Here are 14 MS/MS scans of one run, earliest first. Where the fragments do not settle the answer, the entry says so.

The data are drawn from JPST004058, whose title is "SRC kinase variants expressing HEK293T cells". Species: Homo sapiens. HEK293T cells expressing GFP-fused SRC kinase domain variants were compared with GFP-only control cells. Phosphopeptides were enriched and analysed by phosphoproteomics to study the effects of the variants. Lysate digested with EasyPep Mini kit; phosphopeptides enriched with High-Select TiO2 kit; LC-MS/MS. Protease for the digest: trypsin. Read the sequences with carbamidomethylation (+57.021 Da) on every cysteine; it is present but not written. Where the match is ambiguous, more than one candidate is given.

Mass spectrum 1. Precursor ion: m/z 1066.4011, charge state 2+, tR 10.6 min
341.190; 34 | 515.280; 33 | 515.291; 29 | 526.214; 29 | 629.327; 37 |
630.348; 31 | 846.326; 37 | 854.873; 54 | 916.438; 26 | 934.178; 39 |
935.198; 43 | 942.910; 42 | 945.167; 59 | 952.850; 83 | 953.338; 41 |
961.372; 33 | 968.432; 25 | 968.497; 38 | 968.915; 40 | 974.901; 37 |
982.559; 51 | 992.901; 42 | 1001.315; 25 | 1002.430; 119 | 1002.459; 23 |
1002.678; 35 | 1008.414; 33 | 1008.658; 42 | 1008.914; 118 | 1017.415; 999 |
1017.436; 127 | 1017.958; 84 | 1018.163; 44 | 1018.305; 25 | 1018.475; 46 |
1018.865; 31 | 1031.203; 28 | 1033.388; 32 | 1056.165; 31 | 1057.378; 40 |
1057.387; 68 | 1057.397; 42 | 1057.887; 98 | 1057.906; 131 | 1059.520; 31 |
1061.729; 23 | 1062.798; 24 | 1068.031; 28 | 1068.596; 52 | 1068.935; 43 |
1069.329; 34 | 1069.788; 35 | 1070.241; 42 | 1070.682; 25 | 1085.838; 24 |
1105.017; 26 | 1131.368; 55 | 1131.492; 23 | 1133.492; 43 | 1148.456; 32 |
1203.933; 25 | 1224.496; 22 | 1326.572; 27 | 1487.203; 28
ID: IDASKNEEDEGHS(+79.97)NSS(+79.97)PR (45%); else IDASKNEEDEGHSNS(+79.97)S(+79.97)PR (40%)
These differ only in where the modification sits.
From protein: Heterogeneous nuclear ribonucleoprotein D0 (HNRNPD, Q14103)
Residues: 68-85
Protein's organism: Homo sapiens
Measured neutral mass: 2130.788 Da
Fragment annotation (best match): 341.19 -> y(3)-H3PO4+ | 515.28 -> b(5)+ | 629.33 -> b(6)+ | 846.33 -> y(7)-H3PO4+ | 1001.32 -> y(8)+ | 1002.43 -> b(9)+ | 1017.42 -> p-H3PO4++ | 1057.40 -> p-H2O++ | 1057.89 -> p-NH3++ | 1131.49 -> b(10)+

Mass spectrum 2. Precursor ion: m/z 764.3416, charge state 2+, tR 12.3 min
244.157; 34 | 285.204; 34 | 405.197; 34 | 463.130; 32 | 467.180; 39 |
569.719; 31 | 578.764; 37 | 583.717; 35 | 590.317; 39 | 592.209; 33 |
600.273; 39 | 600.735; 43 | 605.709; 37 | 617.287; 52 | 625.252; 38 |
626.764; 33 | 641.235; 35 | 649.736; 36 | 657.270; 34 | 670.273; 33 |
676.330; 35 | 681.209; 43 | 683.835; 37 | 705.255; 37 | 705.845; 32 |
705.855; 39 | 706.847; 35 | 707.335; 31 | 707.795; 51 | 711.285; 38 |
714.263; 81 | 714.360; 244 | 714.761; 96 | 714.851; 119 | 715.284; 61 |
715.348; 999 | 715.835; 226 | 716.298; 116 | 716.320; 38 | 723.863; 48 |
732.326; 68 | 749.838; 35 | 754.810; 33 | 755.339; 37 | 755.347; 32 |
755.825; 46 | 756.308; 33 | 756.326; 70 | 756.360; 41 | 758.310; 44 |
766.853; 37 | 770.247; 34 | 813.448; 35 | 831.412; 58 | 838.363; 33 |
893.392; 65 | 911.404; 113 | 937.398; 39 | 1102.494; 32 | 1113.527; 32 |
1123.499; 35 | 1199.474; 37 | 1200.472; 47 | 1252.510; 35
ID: RKGSDS(+79.97)SIPDEEK (45%); else RKGS(+79.97)DSSIPDEEK (40%)
These differ only in where the modification sits.
From protein: Probable JmjC domain-containing histone demethylation protein 2C (JMJD1C, Q15652)
Residues: 314-326
Protein's organism: Homo sapiens
Measured neutral mass: 1526.669 Da
Fragment annotation (best match): 285.20 -> b(2)+ | 405.20 -> y(3)+ | 617.29 -> y(5)+ | 626.76 -> b(11)++ | 711.29 -> b(6)+ | 715.35 -> p-H3PO4++ | 755.34 -> p-H2O++ | 755.83 -> p-NH3++ | 756.33 -> p-NH3++ M+1 | 893.39 -> b(8)-H2O+ | 911.40 -> b(8)+ | 1123.50 -> b(10)+ | 1252.51 -> b(11)+

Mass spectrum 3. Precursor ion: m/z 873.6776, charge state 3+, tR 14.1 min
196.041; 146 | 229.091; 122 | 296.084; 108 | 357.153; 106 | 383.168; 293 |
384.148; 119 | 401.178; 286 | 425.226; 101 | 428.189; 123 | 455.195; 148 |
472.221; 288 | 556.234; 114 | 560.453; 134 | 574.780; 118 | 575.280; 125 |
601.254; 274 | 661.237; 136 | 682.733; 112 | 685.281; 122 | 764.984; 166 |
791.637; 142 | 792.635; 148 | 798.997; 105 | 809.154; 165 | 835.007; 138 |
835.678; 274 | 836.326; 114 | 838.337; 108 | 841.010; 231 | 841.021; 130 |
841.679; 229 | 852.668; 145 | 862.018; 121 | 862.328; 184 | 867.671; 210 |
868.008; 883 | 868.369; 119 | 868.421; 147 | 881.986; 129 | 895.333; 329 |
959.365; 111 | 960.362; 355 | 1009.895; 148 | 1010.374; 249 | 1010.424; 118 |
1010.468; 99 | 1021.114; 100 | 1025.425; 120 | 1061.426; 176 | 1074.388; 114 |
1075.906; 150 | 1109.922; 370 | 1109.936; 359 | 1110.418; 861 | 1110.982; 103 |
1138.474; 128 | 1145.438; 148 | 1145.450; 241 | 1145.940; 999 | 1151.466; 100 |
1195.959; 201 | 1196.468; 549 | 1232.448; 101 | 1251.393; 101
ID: NNTAAETEDDESDGEDRGGGTS(+79.97)GVR (45%); else NNTAAETEDDESDGEDRGGGT(+79.97)SGVR (20%); else NNTAAETEDDES(+79.97)DGEDRGGGTSGVR (20%)
These differ only in where the modification sits.
From protein: Isoform 2 of Nipped-B-like protein (NIPBL, Q6KC79-2)
Residues: 2661-2685
Protein's organism: Homo sapiens
Measured neutral mass: 2618.011 Da
Fragment annotation (best match): 229.09 -> b(2)+ | 357.15 -> y(7)++ | 383.17 -> b(4)-H2O+ | 384.15 -> b(4)-NH3+ | 401.18 -> b(4)+ | 455.20 -> b(5)-NH3+ | 472.22 -> b(5)+ | 601.25 -> b(6)+ | 685.28 -> b(7)-NH3+ | 841.01 -> p-H3PO4+++ | 867.67 -> p-H2O+++ | 868.01 -> p-NH3+++ | 959.37 -> y(18)++ | 1009.90 -> y(19)++ | 1025.43 -> y(20)-H3PO4++ | 1061.43 -> b(21)++ | 1074.39 -> y(20)++ | 1109.92 -> y(21)++ | 1110.42 -> y(21)++ M+1 | 1145.44 -> y(22)++ | 1195.96 -> y(23)++ | 1196.47 -> y(23)++ M+1

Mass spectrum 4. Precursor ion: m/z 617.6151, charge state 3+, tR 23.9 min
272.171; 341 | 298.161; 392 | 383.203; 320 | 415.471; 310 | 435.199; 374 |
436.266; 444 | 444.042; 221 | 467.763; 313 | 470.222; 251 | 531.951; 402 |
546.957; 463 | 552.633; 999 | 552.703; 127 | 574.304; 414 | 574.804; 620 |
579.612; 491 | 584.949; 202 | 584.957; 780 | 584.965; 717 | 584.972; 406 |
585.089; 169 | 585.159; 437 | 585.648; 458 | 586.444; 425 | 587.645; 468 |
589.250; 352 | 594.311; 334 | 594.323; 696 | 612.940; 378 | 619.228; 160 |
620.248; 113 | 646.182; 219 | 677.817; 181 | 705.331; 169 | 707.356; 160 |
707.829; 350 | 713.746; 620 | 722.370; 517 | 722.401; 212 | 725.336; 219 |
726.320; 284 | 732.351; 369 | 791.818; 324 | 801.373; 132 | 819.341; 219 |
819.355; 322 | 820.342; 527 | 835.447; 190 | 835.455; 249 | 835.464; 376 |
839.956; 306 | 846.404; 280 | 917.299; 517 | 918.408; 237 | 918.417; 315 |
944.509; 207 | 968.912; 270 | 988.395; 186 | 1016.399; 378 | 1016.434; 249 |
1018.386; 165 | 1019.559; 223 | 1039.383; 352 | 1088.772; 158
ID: RLS(+79.97)TS(+79.97)PDVIQGHQPR (45%); else RLST(+79.97)S(+79.97)PDVIQGHQPR (45%); else RLS(+79.97)T(+79.97)SPDVIQGHQPR (5%)
These differ only in where the modification sits.
From protein: Ubiquitin-conjugating enzyme E2 J1 (UBE2J1, Q9Y385)
Residues: 264-278
Protein's organism: Homo sapiens
Measured neutral mass: 1849.823 Da
Fragment annotation (best match): 272.17 -> y(2)+ | 383.20 -> y(3)-NH3+ | 467.76 -> y(8)++ | 584.96 -> p-H3PO4+++ | 594.31 -> y(5)+ | 705.33 -> y(6)-NH3+ | 707.83 -> y(12)++ | 722.37 -> y(6)+ | 726.32 -> b(12)++ | 819.34 -> b(7)-H3PO4+ | 835.46 -> y(7)+ | 917.30 -> b(7)+ | 918.41 -> b(8)-H3PO4+ | 988.40 -> a(8)+ | 1016.40 -> b(8)+

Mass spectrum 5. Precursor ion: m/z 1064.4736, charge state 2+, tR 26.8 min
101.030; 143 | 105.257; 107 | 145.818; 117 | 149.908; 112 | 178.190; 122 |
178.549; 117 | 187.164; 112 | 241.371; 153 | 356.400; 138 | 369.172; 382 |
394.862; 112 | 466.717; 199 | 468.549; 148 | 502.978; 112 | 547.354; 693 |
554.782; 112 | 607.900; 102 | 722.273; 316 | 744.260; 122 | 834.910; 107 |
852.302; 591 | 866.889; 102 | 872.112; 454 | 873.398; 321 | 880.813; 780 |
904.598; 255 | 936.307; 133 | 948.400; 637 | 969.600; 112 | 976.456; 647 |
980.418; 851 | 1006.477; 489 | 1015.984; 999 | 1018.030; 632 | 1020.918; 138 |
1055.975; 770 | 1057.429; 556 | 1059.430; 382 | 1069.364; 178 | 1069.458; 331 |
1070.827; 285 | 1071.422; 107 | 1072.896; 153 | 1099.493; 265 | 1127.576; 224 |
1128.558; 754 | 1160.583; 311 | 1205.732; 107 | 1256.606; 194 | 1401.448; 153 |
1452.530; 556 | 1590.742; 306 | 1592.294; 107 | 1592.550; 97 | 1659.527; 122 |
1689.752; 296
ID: APEAAVSEDGKS(+79.97)DDELLSSK (50%); else APEAAVSEDGKSDDELLSS(+79.97)K (20%); else APEAAVSEDGKSDDELLS(+79.97)SK (15%); else APEAAVS(+79.97)EDGKSDDELLSSK (5%)
These differ only in where the modification sits.
From protein: Neuron navigator 1 (NAV1, Q8NEY1)
Residues: 188-207
Protein's organism: Homo sapiens
Measured neutral mass: 2126.933 Da
Fragment annotation (best match): 369.17 -> b(4)+ | 547.35 -> y(5)+ | 980.42 -> y(18)++ | 1055.98 -> p-NH3++ | 1160.58 -> y(11)-H3PO4+ | 1452.53 -> b(14)+ | 1590.74 -> y(15)-H3PO4+

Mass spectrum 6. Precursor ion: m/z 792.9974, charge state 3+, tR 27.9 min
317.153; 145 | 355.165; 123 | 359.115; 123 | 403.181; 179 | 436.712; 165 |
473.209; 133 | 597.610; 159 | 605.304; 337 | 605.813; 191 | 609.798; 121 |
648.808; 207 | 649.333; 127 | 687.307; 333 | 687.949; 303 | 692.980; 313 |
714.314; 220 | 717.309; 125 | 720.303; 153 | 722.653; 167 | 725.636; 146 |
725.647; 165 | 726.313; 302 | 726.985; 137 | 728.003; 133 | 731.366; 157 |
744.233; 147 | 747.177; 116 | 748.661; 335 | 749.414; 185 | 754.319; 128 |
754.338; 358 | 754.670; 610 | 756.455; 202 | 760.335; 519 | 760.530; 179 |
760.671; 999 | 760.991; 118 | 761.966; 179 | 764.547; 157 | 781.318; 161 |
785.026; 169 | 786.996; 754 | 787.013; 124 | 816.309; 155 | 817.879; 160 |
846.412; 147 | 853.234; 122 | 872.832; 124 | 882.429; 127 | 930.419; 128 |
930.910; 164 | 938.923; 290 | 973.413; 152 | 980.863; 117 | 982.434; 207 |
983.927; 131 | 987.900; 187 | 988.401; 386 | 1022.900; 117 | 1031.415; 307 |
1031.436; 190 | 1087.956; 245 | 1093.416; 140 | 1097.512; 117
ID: SDLSSSS(+79.97)GS(+79.97)LSLSHGSSSLEHR (10%); else SDLSSS(+79.97)S(+79.97)GSLSLSHGSSSLEHR (10%); else SDLSSSS(+79.97)GSLS(+79.97)LSHGSSSLEHR (5%); else SDLSSS(+79.97)SGS(+79.97)LSLSHGSSSLEHR (5%)
These differ only in where the modification sits.
Measured neutral mass: 2375.970 Da
Fragment annotation (best match): 403.18 -> b(4)+ | 436.71 -> y(8)++ | 605.30 -> y(11)++ | 648.81 -> y(12)++ | 687.95 -> y(19)+++ | 725.64 -> y(20)+++ | 744.23 -> b(7)+ | 760.34 -> p-H3PO4+++ | 760.67 -> p-H3PO4+++ M+1 | 787.00 -> p-H2O+++ | 816.31 -> b(16)-H2O++ | 938.92 -> y(18)-H3PO4++ | 982.43 -> y(19)-H3PO4++ | 987.90 -> y(18)++ | 988.40 -> y(18)++ M+1 | 1022.90 -> y(19)-NH3++ | 1031.42 -> y(19)++ | 1087.96 -> y(20)++

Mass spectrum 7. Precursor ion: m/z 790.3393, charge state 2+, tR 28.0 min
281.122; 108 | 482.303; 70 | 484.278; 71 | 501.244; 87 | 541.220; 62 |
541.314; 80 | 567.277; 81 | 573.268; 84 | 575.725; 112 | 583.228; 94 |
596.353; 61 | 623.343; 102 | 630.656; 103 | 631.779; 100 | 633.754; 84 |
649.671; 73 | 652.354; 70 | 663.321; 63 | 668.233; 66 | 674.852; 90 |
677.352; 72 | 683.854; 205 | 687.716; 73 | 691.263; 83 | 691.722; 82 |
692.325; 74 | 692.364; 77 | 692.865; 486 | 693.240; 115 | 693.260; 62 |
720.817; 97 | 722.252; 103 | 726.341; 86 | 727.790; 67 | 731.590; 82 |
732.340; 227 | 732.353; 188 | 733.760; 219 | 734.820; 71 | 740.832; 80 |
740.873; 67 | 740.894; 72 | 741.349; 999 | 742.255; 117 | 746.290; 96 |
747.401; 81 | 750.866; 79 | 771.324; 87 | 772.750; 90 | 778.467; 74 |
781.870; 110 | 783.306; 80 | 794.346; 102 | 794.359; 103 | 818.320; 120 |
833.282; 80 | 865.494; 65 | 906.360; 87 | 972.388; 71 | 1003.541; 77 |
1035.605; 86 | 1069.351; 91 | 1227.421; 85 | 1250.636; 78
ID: SS(+79.97)PQHS(+79.97)LSNPLPR (30%); else S(+79.97)SPQHSLS(+79.97)NPLPR (20%); else S(+79.97)SPQHS(+79.97)LSNPLPR (20%); else SS(+79.97)PQHSLS(+79.97)NPLPR (15%)
These differ only in where the modification sits.
From protein: Serine/threonine-protein kinase tousled-like 2 (TLK2, Q86UE8)
Residues: 110-122
Protein's organism: Homo sapiens
Measured neutral mass: 1578.664 Da
Fragment annotation (best match): 482.30 -> y(4)+ | 596.35 -> y(5)+ | 663.32 -> y(11)++ | 741.35 -> p-H3PO4++ | 778.47 -> y(7)-H2O+ | 865.49 -> y(8)-H3PO4+

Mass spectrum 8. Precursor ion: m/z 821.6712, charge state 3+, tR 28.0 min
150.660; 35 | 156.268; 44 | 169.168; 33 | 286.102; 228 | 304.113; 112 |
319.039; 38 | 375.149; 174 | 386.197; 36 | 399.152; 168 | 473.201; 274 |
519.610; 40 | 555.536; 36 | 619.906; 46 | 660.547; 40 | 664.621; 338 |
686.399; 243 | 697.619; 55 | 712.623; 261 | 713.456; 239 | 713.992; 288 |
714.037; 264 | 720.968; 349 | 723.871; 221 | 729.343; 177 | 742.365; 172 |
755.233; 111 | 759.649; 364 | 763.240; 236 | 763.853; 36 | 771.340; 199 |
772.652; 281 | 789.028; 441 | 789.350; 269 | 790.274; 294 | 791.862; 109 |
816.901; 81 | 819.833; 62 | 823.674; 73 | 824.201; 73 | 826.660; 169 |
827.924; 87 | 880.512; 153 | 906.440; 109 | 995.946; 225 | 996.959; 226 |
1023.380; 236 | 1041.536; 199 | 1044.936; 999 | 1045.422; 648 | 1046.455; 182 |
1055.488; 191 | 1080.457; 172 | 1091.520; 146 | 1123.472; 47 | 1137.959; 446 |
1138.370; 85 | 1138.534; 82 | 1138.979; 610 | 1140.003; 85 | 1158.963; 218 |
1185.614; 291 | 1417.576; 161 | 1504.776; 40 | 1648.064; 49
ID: TSDAPYDSADDWSEHIS(+79.97)SSGKK (35%); else TSDAPYDSADDWSEHISS(+79.97)SGKK (20%); else TSDAPYDSADDWSEHISSS(+79.97)GKK (20%); else TSDAPYDSADDWS(+79.97)EHISSSGKK (15%)
These differ only in where the modification sits.
From protein: WW domain-containing adapter protein with coiled-coil (WAC, Q9BTA9)
Residues: 124-145
Protein's organism: Homo sapiens
Measured neutral mass: 2461.992 Da
Fragment annotation (best match): 286.10 -> b(3)-H2O+ | 304.11 -> b(3)+ | 375.15 -> b(4)+ | 729.34 -> y(13)-H3PO4++ | 995.95 -> y(18)-H3PO4++ | 1023.38 -> b(10)+ | 1041.54 -> y(10)-H3PO4+ | 1044.94 -> y(18)++ | 1080.46 -> y(19)++ | 1137.96 -> y(20)++ | 1158.96 -> b(21)++

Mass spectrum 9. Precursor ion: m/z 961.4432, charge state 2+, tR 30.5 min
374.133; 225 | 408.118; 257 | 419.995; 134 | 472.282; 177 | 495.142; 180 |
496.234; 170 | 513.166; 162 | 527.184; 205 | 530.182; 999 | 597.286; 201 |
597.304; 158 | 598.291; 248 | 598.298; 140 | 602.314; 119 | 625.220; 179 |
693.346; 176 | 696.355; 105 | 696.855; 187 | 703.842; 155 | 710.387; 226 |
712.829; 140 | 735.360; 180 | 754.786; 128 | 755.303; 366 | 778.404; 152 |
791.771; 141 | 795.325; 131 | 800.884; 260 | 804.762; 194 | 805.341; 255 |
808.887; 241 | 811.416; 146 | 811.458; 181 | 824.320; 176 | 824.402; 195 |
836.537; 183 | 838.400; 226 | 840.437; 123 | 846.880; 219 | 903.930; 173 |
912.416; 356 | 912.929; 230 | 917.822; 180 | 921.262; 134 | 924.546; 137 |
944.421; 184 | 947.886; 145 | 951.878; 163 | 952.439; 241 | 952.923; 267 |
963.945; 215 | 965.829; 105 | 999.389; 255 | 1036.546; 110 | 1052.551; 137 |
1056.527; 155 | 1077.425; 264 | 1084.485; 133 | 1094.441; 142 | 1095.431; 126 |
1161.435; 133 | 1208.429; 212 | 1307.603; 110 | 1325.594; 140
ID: DDGNQPQDQITITGYEK (90%)
Calculated monoisotopic mass: 1920.8701 Da
From protein: Vigilin (HDLBP, Q00341)
Residues: 1092-1108
Protein's organism: Homo sapiens
Measured neutral mass: 1920.872 Da
Fragment annotation: 496.23 -> y(4)+ | 513.17 -> b(5)-NH3+ | 530.18 -> b(5)+ | 597.29 -> y(5)+ | 693.35 -> y(6)-NH3+ | 696.86 -> y(12)++ | 755.30 -> b(7)+ | 808.89 -> y(14)-H2O++ | 811.42 -> y(7)+ | 903.93 -> y(16)++ | 952.44 -> p-H2O++ | 952.92 -> p-NH3++ | 1052.55 -> y(9)+ | 1094.44 -> b(10)-NH3+ | 1307.60 -> b(12)-H2O+ | 1325.59 -> b(12)+

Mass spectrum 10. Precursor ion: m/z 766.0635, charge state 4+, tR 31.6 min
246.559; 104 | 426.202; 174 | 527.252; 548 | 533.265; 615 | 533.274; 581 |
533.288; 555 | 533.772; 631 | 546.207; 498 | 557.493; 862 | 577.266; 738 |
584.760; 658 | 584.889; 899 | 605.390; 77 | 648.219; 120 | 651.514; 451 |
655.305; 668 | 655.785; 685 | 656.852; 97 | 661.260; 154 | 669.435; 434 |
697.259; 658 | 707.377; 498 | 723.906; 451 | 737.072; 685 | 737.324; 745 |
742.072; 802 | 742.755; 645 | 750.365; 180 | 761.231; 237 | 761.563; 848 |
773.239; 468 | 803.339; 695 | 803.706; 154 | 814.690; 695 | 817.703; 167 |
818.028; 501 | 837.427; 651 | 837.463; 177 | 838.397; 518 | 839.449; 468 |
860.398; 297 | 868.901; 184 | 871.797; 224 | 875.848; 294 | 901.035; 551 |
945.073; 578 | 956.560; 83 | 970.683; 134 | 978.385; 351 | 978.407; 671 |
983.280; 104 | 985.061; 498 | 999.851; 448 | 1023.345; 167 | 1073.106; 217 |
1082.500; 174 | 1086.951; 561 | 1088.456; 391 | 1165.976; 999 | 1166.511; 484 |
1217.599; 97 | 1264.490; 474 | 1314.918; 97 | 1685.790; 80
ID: IPNHVFEIDEDCEKDEDSSSLCS(+79.97)QK (25%); else IPNHVFEIDEDCEKDEDSSS(+79.97)LCSQK (15%); else IPNHVFEIDEDCEKDEDSS(+79.97)SLCSQK (10%); else IPNHVFEIDEDCEKDEDS(+79.97)SSLCSQK (5%)
These differ only in where the modification sits.
Measured neutral mass: 3060.225 Da
Fragment annotation (best match): 533.27 -> b(9)++ | 533.77 -> b(9)++ M+1 | 546.21 -> y(9)++ | 584.89 -> y(14)+++ | 655.31 -> b(11)++ | 761.56 -> p-H2O++++ | 837.43 -> b(7)+ | 1086.95 -> b(18)++

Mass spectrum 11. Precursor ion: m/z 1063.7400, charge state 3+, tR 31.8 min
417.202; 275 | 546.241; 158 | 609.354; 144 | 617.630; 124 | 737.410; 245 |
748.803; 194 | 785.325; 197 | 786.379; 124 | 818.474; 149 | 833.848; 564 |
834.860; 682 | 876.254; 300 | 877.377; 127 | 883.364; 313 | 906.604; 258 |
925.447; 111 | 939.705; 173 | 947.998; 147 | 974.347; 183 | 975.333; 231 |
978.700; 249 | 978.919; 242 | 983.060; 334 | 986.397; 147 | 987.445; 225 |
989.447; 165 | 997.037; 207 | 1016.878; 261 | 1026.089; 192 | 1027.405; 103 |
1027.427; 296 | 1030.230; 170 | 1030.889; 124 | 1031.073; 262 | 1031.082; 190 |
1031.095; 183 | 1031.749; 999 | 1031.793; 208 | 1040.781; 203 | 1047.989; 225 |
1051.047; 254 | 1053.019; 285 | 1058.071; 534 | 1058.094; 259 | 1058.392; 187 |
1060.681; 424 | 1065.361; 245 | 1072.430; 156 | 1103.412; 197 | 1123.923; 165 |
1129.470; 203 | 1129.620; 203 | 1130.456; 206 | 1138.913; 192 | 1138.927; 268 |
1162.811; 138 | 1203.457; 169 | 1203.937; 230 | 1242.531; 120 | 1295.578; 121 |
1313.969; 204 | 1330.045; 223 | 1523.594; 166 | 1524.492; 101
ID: SIDTESQGS(+79.97)SHFS(+79.97)PPDDIGSAESNCNYK (20%); else SIDTES(+79.97)QGSSHFS(+79.97)PPDDIGSAESNCNYK (20%); else SIDTESQGSS(+79.97)HFS(+79.97)PPDDIGSAESNCNYK (15%); else SIDTES(+79.97)QGS(+79.97)SHFSPPDDIGSAESNCNYK (10%)
These differ only in where the modification sits.
Measured neutral mass: 3188.198 Da
Fragment annotation (best match): 417.20 -> b(4)+ | 546.24 -> b(5)+ | 785.33 -> y(6)+ | 833.85 -> y(15)++ | 974.35 -> b(17)++ | 997.04 -> y(26)+++ | 1030.89 -> b(18)++ | 1031.08 -> p-H3PO4+++ | 1058.07 -> p-NH3+++ | 1072.43 -> y(9)+ | 1129.47 -> y(10)+ | 1242.53 -> y(11)+ | 1313.97 -> y(23)-NH3++

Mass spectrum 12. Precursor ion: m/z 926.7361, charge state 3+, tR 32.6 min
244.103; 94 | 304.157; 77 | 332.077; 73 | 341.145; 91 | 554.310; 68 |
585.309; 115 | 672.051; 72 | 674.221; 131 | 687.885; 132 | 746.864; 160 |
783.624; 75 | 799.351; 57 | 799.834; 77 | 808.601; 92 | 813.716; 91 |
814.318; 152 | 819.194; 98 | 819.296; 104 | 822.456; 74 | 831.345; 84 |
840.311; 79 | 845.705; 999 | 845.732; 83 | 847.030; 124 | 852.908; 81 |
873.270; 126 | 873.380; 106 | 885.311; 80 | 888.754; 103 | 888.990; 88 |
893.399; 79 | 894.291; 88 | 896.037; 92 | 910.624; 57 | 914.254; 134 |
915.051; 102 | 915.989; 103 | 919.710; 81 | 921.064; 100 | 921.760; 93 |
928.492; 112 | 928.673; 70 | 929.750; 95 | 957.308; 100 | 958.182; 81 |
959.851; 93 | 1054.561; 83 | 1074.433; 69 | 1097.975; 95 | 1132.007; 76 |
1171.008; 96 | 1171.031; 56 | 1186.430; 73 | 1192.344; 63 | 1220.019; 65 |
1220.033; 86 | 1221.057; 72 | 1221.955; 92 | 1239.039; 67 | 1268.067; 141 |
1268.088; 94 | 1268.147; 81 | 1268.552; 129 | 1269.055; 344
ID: DQPPFGDSDDSVEADKSS(+79.97)PGIHLER (55%); else DQPPFGDSDDSVEADKS(+79.97)SPGIHLER (25%); else DQPPFGDSDDS(+79.97)VEADKSSPGIHLER (5%)
These differ only in where the modification sits.
From protein: Mediator of DNA damage checkpoint protein 1 (MDC1, Q14676)
Residues: 488-512
Protein's organism: Homo sapiens
Measured neutral mass: 2777.186 Da
Fragment annotation (best match): 304.16 -> y(2)+ | 341.15 -> b(3)+ | 554.31 -> y(4)+ | 852.91 -> y(15)++ | 921.06 -> p-NH3+++ | 1171.01 -> y(21)++ | 1268.07 -> y(23)++

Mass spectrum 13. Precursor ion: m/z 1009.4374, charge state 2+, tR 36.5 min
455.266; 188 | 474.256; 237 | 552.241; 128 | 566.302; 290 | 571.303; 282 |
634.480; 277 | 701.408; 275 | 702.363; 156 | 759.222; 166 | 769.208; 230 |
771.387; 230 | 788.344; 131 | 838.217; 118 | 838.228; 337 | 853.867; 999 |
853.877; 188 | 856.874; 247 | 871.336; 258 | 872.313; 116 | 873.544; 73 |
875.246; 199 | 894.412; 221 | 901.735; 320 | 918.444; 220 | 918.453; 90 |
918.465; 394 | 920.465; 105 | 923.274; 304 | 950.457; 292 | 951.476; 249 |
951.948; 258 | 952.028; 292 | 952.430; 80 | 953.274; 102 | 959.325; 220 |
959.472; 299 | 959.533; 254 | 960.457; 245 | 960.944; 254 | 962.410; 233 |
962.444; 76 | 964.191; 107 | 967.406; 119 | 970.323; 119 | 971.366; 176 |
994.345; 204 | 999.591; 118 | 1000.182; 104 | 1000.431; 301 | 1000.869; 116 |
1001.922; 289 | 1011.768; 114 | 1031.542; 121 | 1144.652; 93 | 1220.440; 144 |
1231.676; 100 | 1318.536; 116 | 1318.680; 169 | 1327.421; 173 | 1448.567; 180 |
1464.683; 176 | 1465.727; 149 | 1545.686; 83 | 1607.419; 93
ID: NDES(+79.97)SSSSIIFAEPTPEK (40%); else NDESS(+79.97)SSSIIFAEPTPEK (30%); else NDESSS(+79.97)SSIIFAEPTPEK (20%)
These differ only in where the modification sits.
From protein: Eukaryotic translation initiation factor 2-alpha kinase 1 (EIF2AK1, Q9BQI3)
Residues: 271-288
Protein's organism: Homo sapiens
Measured neutral mass: 2016.860 Da
Fragment annotation (best match): 474.26 -> y(4)+ | 571.30 -> y(5)+ | 769.21 -> b(7)-H2O+ | 771.39 -> y(7)+ | 918.45 -> y(8)+ | 952.43 -> y(17)++ | 960.46 -> p-H3PO4++ | 970.32 -> b(9)-NH3+ | 1000.43 -> p-H2O++ | 1031.54 -> y(9)+ | 1231.68 -> y(11)+ | 1318.54 -> b(12)+ | 1318.68 -> y(12)+

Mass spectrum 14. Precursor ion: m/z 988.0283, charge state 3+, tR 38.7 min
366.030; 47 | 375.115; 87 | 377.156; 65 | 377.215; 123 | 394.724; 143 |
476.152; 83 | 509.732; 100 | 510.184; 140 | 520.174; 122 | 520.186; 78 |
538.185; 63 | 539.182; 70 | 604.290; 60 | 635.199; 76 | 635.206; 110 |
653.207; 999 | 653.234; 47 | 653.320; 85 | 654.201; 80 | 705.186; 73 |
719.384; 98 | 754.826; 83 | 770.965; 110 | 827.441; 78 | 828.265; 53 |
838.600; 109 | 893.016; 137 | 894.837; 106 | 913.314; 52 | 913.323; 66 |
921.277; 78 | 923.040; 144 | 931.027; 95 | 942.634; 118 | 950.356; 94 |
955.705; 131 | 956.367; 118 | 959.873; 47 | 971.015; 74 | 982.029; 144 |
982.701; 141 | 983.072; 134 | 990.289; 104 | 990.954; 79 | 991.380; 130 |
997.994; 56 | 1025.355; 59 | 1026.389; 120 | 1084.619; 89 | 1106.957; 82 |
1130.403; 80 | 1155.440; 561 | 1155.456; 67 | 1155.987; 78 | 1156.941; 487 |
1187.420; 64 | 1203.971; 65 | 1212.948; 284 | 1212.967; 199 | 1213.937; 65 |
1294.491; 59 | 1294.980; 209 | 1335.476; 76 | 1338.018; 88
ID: DGDSYDPYDFS(+79.97)DTEEEMPQVHT(+79.97)PK (35%); else DGDSYDPYDFSDT(+79.97)EEEMPQVHT(+79.97)PK (25%); else DGDSYDPY(+79.97)DFSDTEEEMPQVHT(+79.97)PK (25%)
These differ only in where the modification sits.
From protein: DNA replication licensing factor MCM3 (MCM3, P25205)
Residues: 701-724
Protein's organism: Homo sapiens
Measured neutral mass: 2961.063 Da
Fragment annotation (best match): 375.12 -> b(4)+ | 394.72 -> y(7)-H3PO4++ | 510.18 -> a(5)+ | 520.17 -> b(5)-H2O+ | 538.19 -> b(5)+ | 635.20 -> b(6)-H2O+ | 653.21 -> b(6)+ | 913.32 -> b(8)+ | 982.03 -> p-H2O+++ | 1155.44 -> y(18)++ | 1212.95 -> y(19)++ | 1294.49 -> y(20)++ | 1338.02 -> y(21)++